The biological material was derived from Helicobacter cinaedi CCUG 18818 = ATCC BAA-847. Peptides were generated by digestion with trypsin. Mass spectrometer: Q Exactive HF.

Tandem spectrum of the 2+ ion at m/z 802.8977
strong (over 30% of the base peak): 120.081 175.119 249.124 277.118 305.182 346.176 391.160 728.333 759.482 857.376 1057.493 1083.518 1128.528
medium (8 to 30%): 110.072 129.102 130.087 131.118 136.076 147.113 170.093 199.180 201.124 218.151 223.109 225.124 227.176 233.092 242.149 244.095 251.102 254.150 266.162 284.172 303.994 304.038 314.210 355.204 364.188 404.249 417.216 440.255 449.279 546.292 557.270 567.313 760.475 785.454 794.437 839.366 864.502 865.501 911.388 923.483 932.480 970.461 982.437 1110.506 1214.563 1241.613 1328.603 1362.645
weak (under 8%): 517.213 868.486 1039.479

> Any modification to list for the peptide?
The answer is no.

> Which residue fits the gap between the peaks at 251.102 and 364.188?
The interval measures 113.086 and matches leucine or isoleucine (L/I), residue mass 113.084.

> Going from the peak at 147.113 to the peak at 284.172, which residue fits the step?
The distance between the peaks is 137.059, which fits the residue mass of histidine (H), 137.059.

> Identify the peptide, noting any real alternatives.
YSLIASLEGNSDAHK
Reliability: very strong

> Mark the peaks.
147.113: y1 +K, 284.172: y2 +H, 557.270: y5 +SDA, 728.333: y7 +GN, 857.376: y8 +E, 970.461: y9 +L, 1057.493: y10 +S, 1128.528: y11 +A, 1241.613: y12 +I, 251.102: b2 +YS, 364.188: b3 +L, 129.102: y1-H2O, 130.087: y1-NH3, 266.162: y2-H2O, 839.366: y8-H2O, 1039.479: y10-H2O, 233.092: b2-H2O, 346.176: b3-H2O, 223.109: a2, 199.180: int. LI-CO, 201.124: int. SL, 227.176: int. LI, 314.210: int. SLI, 110.072: H immonium, 136.076: Y immonium
Probably co-isolated: FENMC(cam)ENLYVSAK (2+, m/z 802.86): 218.151: y2, 277.118: b2, 305.182: y3, 391.160: b3, 404.249: y4, 567.313: y5, 794.437: y7, 923.483: y8, 1083.518: y9, 1214.563: y10, 1328.603: y11